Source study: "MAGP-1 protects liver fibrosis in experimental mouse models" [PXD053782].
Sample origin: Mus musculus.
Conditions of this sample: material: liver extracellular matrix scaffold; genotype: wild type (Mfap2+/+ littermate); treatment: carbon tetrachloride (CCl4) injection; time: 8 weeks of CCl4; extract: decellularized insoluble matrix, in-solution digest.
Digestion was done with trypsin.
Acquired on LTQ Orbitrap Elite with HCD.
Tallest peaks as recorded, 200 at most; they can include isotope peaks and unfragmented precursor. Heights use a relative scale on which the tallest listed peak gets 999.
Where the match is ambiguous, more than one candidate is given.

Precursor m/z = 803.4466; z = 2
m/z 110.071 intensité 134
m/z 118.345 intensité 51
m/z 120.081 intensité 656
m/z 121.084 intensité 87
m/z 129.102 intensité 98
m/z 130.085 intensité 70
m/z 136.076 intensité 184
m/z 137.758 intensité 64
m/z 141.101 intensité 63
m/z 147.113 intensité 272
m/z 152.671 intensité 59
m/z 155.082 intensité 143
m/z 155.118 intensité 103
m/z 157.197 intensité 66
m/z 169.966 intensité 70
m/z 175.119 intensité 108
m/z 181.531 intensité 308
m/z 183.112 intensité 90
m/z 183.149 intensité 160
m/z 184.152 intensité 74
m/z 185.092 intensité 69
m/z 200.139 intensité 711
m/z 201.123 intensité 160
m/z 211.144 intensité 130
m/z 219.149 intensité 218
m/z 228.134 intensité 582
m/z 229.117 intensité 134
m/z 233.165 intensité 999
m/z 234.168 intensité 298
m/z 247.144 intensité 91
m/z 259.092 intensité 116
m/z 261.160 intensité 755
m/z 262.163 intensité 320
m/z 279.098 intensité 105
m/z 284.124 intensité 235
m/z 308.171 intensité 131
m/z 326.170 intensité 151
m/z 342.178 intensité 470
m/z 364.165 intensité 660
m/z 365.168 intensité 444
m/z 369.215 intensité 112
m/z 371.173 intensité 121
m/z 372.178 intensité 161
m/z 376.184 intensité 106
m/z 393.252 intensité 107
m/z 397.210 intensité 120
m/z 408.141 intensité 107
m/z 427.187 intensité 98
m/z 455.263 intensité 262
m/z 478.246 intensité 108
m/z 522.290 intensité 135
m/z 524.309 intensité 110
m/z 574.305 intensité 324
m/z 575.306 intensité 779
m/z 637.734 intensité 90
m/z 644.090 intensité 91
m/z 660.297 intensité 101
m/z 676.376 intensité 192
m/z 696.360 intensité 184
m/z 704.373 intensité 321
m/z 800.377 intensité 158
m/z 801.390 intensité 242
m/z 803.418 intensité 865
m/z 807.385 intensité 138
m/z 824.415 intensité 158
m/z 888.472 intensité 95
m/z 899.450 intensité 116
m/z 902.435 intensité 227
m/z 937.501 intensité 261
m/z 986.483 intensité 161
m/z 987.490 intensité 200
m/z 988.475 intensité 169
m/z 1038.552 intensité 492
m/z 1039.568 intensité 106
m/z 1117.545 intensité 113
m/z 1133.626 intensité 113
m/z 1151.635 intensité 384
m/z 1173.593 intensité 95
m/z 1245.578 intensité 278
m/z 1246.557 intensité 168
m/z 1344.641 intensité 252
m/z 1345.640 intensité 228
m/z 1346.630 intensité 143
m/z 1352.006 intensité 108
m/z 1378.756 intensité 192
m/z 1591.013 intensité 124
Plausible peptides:
#1 NINLLTIQGDYTLK 0.99
Mods: none | Elemental formula: C72H120N18O23 | Precursor error: +0.8 ppm | Measured neutral mass: 1604.879 Da | Order not shown by the fragments: N1-I2, G9-D10, Y11-L13
Assignments: 129.102 [y1-18] | 130.085 [y1-17] | 136.076 [imm(Y)] | 147.113 [y1] | 200.139 [a2] | 228.134 [b2] | 342.178 [b3] | 455.263 [b4] | 524.309 [y4] | 696.360 [y6] | 807.385 [y7-17] | 824.415 [y7] | 937.501 [y8] | 1038.552 [y9] | 1133.626 [y10-18] | 1151.635 [y10] | 1378.756 [y12]
Likely also present: IFVEESVYDEFVK, charge 2, m/z 802.40; its peaks: 261.160 [b2] | 393.252 [y3] | 522.290 [y4] | 899.450 [y7] | 986.483 [y8]